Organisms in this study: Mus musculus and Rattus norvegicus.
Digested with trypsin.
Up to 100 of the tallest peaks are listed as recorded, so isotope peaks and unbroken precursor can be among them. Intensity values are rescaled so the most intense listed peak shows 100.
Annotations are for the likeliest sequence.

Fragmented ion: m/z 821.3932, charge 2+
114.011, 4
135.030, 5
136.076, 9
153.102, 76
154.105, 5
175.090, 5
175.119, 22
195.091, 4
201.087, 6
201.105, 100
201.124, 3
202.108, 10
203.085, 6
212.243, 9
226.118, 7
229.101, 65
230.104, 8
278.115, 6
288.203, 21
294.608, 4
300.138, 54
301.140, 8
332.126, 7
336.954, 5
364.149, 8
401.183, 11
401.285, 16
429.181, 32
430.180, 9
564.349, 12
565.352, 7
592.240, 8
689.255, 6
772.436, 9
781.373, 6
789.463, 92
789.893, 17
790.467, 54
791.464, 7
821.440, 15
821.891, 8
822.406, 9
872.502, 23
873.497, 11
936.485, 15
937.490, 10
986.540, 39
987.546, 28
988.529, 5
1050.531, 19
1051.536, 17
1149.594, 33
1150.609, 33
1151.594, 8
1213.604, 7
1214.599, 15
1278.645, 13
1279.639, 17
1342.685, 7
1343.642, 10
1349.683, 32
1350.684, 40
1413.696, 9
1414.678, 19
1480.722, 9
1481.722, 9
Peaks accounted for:
- y1 +R, 175.119
- y2 +L, 288.203
- y3 +I, 401.285
- y4 +Y, 564.349
- y6 +PQ, 789.463
- y7 +M(+15.99), 936.485
- y8 +N, 1050.531
- y9 +Y, 1213.604
- y11 +AE, 1413.696
- b2 +PM, 229.101
- b3 +A, 300.138
- b4 +E, 429.181
- b5 +Y, 592.240
- y6-NH3, 772.436
- y7-CH4SO, 872.502
- y8-CH4SO, 986.540
- y10-CH4SO, 1278.645
- y11-CH4SO, 1349.683
- y12-CH4SO, 1480.722
- b6-NH3, 689.255
- a2, 201.105
- a4, 401.183
- MA-CO internal, 175.090
- AE internal, 201.087
- MA internal, 203.085
- PQ internal, 226.118
- YN internal, 278.115
- MAE internal, 332.126
- AEY internal, 364.149
- Y immonium, 136.076
- a2 M+1, 202.108
- b2 M+1, 230.104
- b3 M+1, 301.140
- b4 M+1, 430.180
- y4 M+1, 565.352
- y6 M+1, 790.467
- y6 M+2, 791.464
- y7-CH4SO M+1, 873.497
- y7 M+1, 937.490
- y8-CH4SO M+1, 987.546
- y8 M+1, 1051.536
- y10-CH4SO M+1, 1279.639
- y11-CH4SO M+1, 1350.684
- y12-CH4SO M+1, 1481.722
Proposed peptides:
- PMAEYNM(+15.99)PQYILR	high
Mods: oxidation on M7 | Chemical formula: C73H112N18O21S2 | Theoretical neutral mass: 1640.7691 Da | Mass error: +1.7 ppm | Matched intensity: 75% | Observed mass: 1640.772 Da | Order taken from the database: P1-M2, P8-Q9